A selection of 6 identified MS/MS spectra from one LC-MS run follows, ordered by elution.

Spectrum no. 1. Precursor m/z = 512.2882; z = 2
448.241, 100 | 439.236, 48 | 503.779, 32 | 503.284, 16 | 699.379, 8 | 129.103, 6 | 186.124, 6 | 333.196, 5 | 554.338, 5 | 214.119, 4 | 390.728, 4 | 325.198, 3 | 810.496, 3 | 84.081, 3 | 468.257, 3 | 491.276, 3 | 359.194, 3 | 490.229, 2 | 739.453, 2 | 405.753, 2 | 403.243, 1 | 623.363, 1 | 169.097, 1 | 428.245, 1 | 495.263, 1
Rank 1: APRPSRPDK
Probability correct: 0.99
Chemical formula: C43H74N16O13; Theoretical neutral mass: 1022.5621 Da; Matched intensity: 50%; Backbone bonds with an ion: 4 of 8; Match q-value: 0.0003; Protein: Ribosomal protein L15 (100115408, A0A7M7R3L3); Protein positions: 39-47; Species: Nasonia vitripennis; Neutral mass: 1022.562 Da
Labelled peaks:
448.241, 100 <?> | 439.236, 48 <b8²⁺> | 503.779, 32 <precursor-NH3²⁺> | 503.284, 16 <precursor-H2O²⁺> | 699.379, 8 <y6> | 129.103, 6 <y1-H2O> | 186.124, 6 <?> | 333.196, 5 <b6²⁺> | 554.338, 5 <?> | 214.119, 4 <?> | 390.728, 4 <?> | 325.198, 3 <b3> | 810.496, 3 <?> | 84.081, 3 <imm. K-NH3> | 468.257, 3 <y8-NH3²⁺> | 491.276, 3 <b5-H2O> | 359.194, 3 <y3> | 490.229, 2 <?> | 739.453, 2 <?> | 405.753, 2 <?> | 403.243, 1 <?> | 623.363, 1 <?> | 169.097, 1 <b2> | 428.245, 1 <y7²⁺> | 495.263, 1 <?>

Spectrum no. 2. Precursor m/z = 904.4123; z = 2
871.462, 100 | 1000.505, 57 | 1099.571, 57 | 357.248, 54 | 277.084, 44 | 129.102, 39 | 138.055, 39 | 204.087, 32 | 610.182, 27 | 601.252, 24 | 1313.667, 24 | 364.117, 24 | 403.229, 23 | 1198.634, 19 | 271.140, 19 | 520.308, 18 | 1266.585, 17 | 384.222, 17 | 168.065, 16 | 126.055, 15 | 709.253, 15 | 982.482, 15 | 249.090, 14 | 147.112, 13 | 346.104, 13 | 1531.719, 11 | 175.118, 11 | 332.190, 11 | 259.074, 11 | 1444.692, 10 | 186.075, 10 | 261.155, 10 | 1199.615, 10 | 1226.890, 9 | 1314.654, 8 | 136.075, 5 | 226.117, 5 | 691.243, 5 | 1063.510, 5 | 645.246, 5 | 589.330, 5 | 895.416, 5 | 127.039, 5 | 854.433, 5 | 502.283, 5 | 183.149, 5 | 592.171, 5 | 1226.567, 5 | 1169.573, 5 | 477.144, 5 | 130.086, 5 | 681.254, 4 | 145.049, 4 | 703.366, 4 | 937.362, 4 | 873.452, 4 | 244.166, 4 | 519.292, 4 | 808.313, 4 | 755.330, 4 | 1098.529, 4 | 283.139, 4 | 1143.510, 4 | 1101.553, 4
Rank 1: M[+15.9949]ESMDVVEPANSVAANK
Probability correct: 0.99
Chemical formula: C73H122N20O29S2; Theoretical neutral mass: 1806.8128 Da; Matched intensity: 61%; Backbone bonds with an ion: 13 of 16; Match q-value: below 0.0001; Neutral mass: 1806.810 Da
Labelled peaks:
871.462, 100 <y9> | 1000.505, 57 <y10> | 1099.571, 57 <y11> | 357.248, 54 <?> | 277.084, 44 <b2> | 129.102, 39 <y1-H2O> | 138.055, 39 <?> | 204.087, 32 <?> | 610.182, 27 <b5> | 601.252, 24 <?> | 1313.667, 24 <y13> | 364.117, 24 <b3> | 403.229, 23 <y4> | 1198.634, 19 <y12> | 271.140, 19 <?> | 520.308, 18 <?> | 1266.585, 17 <?> | 384.222, 17 <?> | 168.065, 16 <?> | 126.055, 15 <?> | 709.253, 15 <b6> | 982.482, 15 <y10-H2O> | 249.090, 14 <a2> | 147.112, 13 <y1> | 346.104, 13 <b3-H2O> | 1531.719, 11 <y15> | 175.118, 11 <?> | 332.190, 11 <y3> | 259.074, 11 <b2-H2O> | 1444.692, 10 <y14> | 186.075, 10 <?> | 261.155, 10 <y2> | 1199.615, 10 <?> | 1226.890, 9 <?> | 1314.654, 8 <?> | 136.075, 5 <?> | 226.117, 5 <?> | 691.243, 5 <b6-H2O> | 1063.510, 5 <?> | 645.246, 5 <?> | 589.330, 5 <y6> | 895.416, 5 <precursor-H2O²⁺> | 127.039, 5 <?> | 854.433, 5 <y9-NH3> | 502.283, 5 <?> | 183.149, 5 <?> | 592.171, 5 <b5-H2O> | 1226.567, 5 <?> | 1169.573, 5 <?> | 477.144, 5 <b4-H2O> | 130.086, 5 <y1-NH3> | 681.254, 4 <a6> | 145.049, 4 <?> | 703.366, 4 <y7> | 937.362, 4 <b8> | 873.452, 4 <?> | 244.166, 4 <?> | 519.292, 4 <?> | 808.313, 4 <b7> | 755.330, 4 <?> | 1098.529, 4 <?> | 283.139, 4 <internal PAN> | 1143.510, 4 <?> | 1101.553, 4 <?>

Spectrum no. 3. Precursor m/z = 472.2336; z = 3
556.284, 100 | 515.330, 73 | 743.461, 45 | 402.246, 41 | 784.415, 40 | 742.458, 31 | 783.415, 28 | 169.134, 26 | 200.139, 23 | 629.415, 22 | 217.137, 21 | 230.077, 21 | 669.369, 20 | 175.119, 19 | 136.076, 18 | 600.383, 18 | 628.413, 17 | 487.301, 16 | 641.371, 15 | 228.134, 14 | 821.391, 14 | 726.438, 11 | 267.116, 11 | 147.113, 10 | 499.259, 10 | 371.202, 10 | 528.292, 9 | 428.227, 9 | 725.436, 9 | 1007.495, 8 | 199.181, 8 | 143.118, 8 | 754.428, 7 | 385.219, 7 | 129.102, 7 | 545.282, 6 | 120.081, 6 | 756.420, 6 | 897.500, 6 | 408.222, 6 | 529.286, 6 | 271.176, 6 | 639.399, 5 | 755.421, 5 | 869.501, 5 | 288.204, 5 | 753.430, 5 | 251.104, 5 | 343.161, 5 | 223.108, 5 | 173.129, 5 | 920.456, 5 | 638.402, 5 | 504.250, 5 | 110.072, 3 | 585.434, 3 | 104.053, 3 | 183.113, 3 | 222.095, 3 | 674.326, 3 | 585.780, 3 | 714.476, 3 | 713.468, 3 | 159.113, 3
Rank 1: IMYSVFEHNFK
Probability correct: 0.90
Chemical formula: C67H95N15O17S; Theoretical neutral mass: 1413.6751 Da; Matched intensity: 13%; Backbone bonds with an ion: 8 of 10; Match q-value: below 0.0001; Protein: Glycine--tRNA ligase (100123216, A0A7M7GBT4); Protein positions: 588-598; Species: Nasonia vitripennis; Neutral mass: 1413.679 Da
Labelled peaks:
556.284, 100 <?> | 515.330, 73 <?> | 743.461, 45 <?> | 402.246, 41 <?> | 784.415, 40 <?> | 742.458, 31 <?> | 783.415, 28 <?> | 169.134, 26 <?> | 200.139, 23 <?> | 629.415, 22 <?> | 217.137, 21 <a2> | 230.077, 21 <?> | 669.369, 20 <?> | 175.119, 19 <?> | 136.076, 18 <imm. Y> | 600.383, 18 <?> | 628.413, 17 <?> | 487.301, 16 <?> | 641.371, 15 <?> | 228.134, 14 <?> | 821.391, 14 <y6> | 726.438, 11 <?> | 267.116, 11 <?> | 147.113, 10 <y1> | 499.259, 10 <?> | 371.202, 10 <?> | 528.292, 9 <?> | 428.227, 9 <?> | 725.436, 9 <?> | 1007.495, 8 <y8> | 199.181, 8 <?> | 143.118, 8 <?> | 754.428, 7 <?> | 385.219, 7 <?> | 129.102, 7 <y1-H2O> | 545.282, 6 <y4> | 120.081, 6 <imm. F> | 756.420, 6 <?> | 897.500, 6 <?> | 408.222, 6 <y3> | 529.286, 6 <?> | 271.176, 6 <?> | 639.399, 5 <?> | 755.421, 5 <?> | 869.501, 5 <?> | 288.204, 5 <?> | 753.430, 5 <?> | 251.104, 5 <?> | 343.161, 5 <?> | 223.108, 5 <?> | 173.129, 5 <?> | 920.456, 5 <y7> | 638.402, 5 <?> | 504.250, 5 <y8²⁺> | 110.072, 3 <imm. H> | 585.434, 3 <?> | 104.053, 3 <imm. M> | 183.113, 3 <?> | 222.095, 3 <?> | 674.326, 3 <y5> | 585.780, 3 <y9²⁺> | 714.476, 3 <?> | 713.468, 3 <?> | 159.113, 3 <?>
Looks chimeric with: RVDGAGINIINLR [z=3] - y1 (175.12); y2 (288.20); b3 (371.20); y3 (402.25); b4 (428.23); b5 (499.26); y4 (515.33); b6 (556.28); y5 (628.41); b7 (669.37); y6 (742.46); b8 (783.42)

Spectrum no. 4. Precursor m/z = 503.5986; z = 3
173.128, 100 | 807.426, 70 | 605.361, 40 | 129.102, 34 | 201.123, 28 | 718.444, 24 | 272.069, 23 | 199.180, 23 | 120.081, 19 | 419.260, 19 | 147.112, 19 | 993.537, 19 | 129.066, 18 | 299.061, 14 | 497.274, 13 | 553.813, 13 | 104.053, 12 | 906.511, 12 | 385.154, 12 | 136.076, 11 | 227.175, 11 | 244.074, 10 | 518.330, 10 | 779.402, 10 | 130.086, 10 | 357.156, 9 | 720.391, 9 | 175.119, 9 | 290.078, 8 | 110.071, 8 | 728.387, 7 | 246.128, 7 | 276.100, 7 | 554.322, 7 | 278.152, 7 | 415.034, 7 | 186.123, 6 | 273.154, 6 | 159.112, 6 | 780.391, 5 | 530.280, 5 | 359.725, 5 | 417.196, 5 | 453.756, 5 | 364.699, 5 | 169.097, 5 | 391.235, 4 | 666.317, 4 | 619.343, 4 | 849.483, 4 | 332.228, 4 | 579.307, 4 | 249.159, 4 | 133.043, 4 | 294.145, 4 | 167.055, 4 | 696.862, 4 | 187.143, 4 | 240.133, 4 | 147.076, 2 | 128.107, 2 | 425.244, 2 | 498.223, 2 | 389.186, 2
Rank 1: EC[+57.0215]ILSGMLSVSGKK
Probability correct: 0.99
Chemical formula: C63H113N17O21S2; Theoretical neutral mass: 1507.7738 Da; Matched intensity: 40%; Backbone bonds with an ion: 11 of 13; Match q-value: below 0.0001; Protein: Rab GDP dissociation inhibitor (A0A7M7Q2W4); Protein positions: 16-29; Species: Nasonia vitripennis; Neutral mass: 1507.774 Da
Labelled peaks:
173.128, 100 <?> | 807.426, 70 <?> | 605.361, 40 <y6> | 129.102, 34 <y1-H2O> | 201.123, 28 <?> | 718.444, 24 <y7> | 272.069, 23 <b2-H2O> | 199.180, 23 <?> | 120.081, 19 <?> | 419.260, 19 <y4> | 147.112, 19 <y1> | 993.537, 19 <y10> | 129.066, 18 <?> | 299.061, 14 <?> | 497.274, 13 <y10²⁺> | 553.813, 13 <y11²⁺> | 104.053, 12 <imm. M> | 906.511, 12 <y9> | 385.154, 12 <b3-H2O> | 136.076, 11 <?> | 227.175, 11 <?> | 244.074, 10 <?> | 518.330, 10 <y5> | 779.402, 10 <?> | 130.086, 10 <y1-NH3> | 357.156, 9 <?> | 720.391, 9 <?> | 175.119, 9 <?> | 290.078, 8 <b2> | 110.071, 8 <?> | 728.387, 7 <?> | 246.128, 7 <?> | 276.100, 7 <internal SGM> | 554.322, 7 <?> | 278.152, 7 <?> | 415.034, 7 <?> | 186.123, 6 <?> | 273.154, 6 <internal SGK> | 159.112, 6 <?> | 780.391, 5 <?> | 530.280, 5 <?> | 359.725, 5 <y7²⁺> | 417.196, 5 <?> | 453.756, 5 <y9²⁺> | 364.699, 5 <?> | 169.097, 5 <?> | 391.235, 4 <?> | 666.317, 4 <?> | 619.343, 4 <?> | 849.483, 4 <y8> | 332.228, 4 <y3> | 579.307, 4 <?> | 249.159, 4 <?> | 133.043, 4 <imm. C(cam)> | 294.145, 4 <?> | 167.055, 4 <?> | 696.862, 4 <?> | 187.143, 4 <?> | 240.133, 4 <?> | 147.076, 2 <?> | 128.107, 2 <?> | 425.244, 2 <y8²⁺> | 498.223, 2 <?> | 389.186, 2 <internal LSGM>

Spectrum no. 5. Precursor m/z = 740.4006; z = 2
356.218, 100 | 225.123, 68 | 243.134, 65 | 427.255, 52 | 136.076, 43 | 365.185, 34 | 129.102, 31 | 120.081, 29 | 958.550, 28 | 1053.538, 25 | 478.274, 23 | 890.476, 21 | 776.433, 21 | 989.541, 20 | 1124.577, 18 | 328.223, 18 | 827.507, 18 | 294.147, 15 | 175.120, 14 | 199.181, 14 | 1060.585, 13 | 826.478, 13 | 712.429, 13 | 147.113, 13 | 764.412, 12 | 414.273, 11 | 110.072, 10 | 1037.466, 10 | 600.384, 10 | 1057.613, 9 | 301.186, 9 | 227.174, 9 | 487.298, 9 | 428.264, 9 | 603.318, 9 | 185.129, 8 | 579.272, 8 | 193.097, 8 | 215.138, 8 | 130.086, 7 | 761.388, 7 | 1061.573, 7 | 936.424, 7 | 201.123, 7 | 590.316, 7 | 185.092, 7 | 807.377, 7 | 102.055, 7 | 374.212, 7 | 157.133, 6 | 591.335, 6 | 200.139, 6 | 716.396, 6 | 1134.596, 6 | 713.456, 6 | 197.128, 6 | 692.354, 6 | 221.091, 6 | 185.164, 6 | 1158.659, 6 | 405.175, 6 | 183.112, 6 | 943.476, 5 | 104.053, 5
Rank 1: [+42.0106]-SILAYNGGAIIAM[+15.9949]K
Probability correct: 0.99
Chemical formula: C66H110N16O20S; Theoretical neutral mass: 1478.7803 Da; Matched intensity: 69%; Backbone bonds with an ion: 10 of 13; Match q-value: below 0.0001; Protein: Proteasome subunit beta (100116439, A0A7M7G0S6); Protein positions: 2-15; Species: Nasonia vitripennis; Neutral mass: 1478.787 Da
Labelled peaks:
356.218, 100 <b3> | 225.123, 68 <b2-H2O> | 243.134, 65 <b2> | 427.255, 52 <b4> | 136.076, 43 <imm. Y> | 365.185, 34 <y3> | 129.102, 31 <y1-H2O> | 120.081, 29 <?> | 958.550, 28 <?> | 1053.538, 25 <y10> | 478.274, 23 <y4> | 890.476, 21 <y9> | 776.433, 21 <y8> | 989.541, 20 <y10-CH4SO> | 1124.577, 18 <y11> | 328.223, 18 <a3> | 827.507, 18 <?> | 294.147, 15 <y2> | 175.120, 14 <?> | 199.181, 14 <internal IL-CO> | 1060.585, 13 <y11-CH4SO> | 826.478, 13 <y9-CH4SO> | 712.429, 13 <?> | 147.113, 13 <y1> | 764.412, 12 <?> | 414.273, 11 <y4-CH4SO> | 110.072, 10 <?> | 1037.466, 10 <?> | 600.384, 10 <?> | 1057.613, 9 <?> | 301.186, 9 <y3-CH4SO> | 227.174, 9 <internal IL> | 487.298, 9 <?> | 428.264, 9 <?> | 603.318, 9 <?> | 185.129, 8 <internal LA> | 579.272, 8 <?> | 193.097, 8 <?> | 215.138, 8 <a2> | 130.086, 7 <y1-NH3> | 761.388, 7 <b7> | 1061.573, 7 <?> | 936.424, 7 <?> | 201.123, 7 <?> | 590.316, 7 <b5> | 185.092, 7 <?> | 807.377, 7 <?> | 102.055, 7 <a1> | 374.212, 7 <?> | 157.133, 6 <internal LA-CO> | 591.335, 6 <?> | 200.139, 6 <?> | 716.396, 6 <?> | 1134.596, 6 <?> | 713.456, 6 <?> | 197.128, 6 <?> | 692.354, 6 <?> | 221.091, 6 <?> | 185.164, 6 <?> | 1158.659, 6 <?> | 405.175, 6 <?> | 183.112, 6 <?> | 943.476, 5 <?> | 104.053, 5 <imm. M>

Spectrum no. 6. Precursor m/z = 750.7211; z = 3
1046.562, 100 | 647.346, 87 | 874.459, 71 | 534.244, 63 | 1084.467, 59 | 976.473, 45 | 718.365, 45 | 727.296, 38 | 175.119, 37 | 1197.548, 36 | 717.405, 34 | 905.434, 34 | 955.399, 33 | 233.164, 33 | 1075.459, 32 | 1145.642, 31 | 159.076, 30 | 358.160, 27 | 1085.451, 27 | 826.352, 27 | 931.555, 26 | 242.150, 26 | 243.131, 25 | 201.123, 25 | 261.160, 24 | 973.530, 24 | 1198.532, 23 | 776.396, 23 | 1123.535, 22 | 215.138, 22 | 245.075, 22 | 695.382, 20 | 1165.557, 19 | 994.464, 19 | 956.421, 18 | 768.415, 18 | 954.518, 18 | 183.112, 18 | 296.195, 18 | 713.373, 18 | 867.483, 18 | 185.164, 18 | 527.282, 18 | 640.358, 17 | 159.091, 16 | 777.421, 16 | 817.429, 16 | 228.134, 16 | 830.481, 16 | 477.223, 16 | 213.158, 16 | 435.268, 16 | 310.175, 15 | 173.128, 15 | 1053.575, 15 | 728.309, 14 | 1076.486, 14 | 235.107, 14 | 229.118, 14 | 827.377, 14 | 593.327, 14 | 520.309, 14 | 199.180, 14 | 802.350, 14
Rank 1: VSPNTTIIQVLEEVC[+57.0215]QEYK
Probability correct: 0.90
Chemical formula: C98H160N24O34S; Theoretical neutral mass: 2249.1249 Da; Matched intensity: 15%; Backbone bonds with an ion: 7 of 18; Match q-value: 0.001; Protein: Tether containing UBX domain for GLUT4 (100113923, A0A7M7H6K3); Protein positions: 21-39; Species: Nasonia vitripennis; Neutral mass: 2249.141 Da
Labelled peaks:
1046.562, 100 <?> | 647.346, 87 <?> | 874.459, 71 <?> | 534.244, 63 <?> | 1084.467, 59 <y8> | 976.473, 45 <?> | 718.365, 45 <?> | 727.296, 38 <y5> | 175.119, 37 <?> | 1197.548, 36 <y9> | 717.405, 34 <?> | 905.434, 34 <?> | 955.399, 33 <y7> | 233.164, 33 <?> | 1075.459, 32 <?> | 1145.642, 31 <?> | 159.076, 30 <?> | 358.160, 27 <?> | 1085.451, 27 <?> | 826.352, 27 <?> | 931.555, 26 <?> | 242.150, 26 <?> | 243.131, 25 <?> | 201.123, 25 <?> | 261.160, 24 <?> | 973.530, 24 <?> | 1198.532, 23 <?> | 776.396, 23 <?> | 1123.535, 22 <?> | 215.138, 22 <?> | 245.075, 22 <?> | 695.382, 20 <b7-H2O> | 1165.557, 19 <?> | 994.464, 19 <?> | 956.421, 18 <?> | 768.415, 18 <?> | 954.518, 18 <b9> | 183.112, 18 <?> | 296.195, 18 <?> | 713.373, 18 <b7> | 867.483, 18 <?> | 185.164, 18 <?> | 527.282, 18 <?> | 640.358, 17 <?> | 159.091, 16 <?> | 777.421, 16 <?> | 817.429, 16 <?> | 228.134, 16 <?> | 830.481, 16 <?> | 477.223, 16 <?> | 213.158, 16 <?> | 435.268, 16 <?> | 310.175, 15 <y2> | 173.128, 15 <?> | 1053.575, 15 <b10> | 728.309, 14 <?> | 1076.486, 14 <?> | 235.107, 14 <?> | 229.118, 14 <?> | 827.377, 14 <?> | 593.327, 14 <?> | 520.309, 14 <?> | 199.180, 14 <?> | 802.350, 14 <?>

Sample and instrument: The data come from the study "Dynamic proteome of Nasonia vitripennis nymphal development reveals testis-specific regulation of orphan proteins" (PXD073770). The sample analysed here came from Nasonia vitripennis. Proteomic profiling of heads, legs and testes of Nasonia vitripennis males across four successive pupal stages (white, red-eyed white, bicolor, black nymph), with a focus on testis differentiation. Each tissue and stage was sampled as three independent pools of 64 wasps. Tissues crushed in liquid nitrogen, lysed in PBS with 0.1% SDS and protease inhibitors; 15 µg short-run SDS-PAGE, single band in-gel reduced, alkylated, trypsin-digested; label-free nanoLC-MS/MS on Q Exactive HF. Proteins were proteolysed with trypsin. Measured on Q Exactive HF.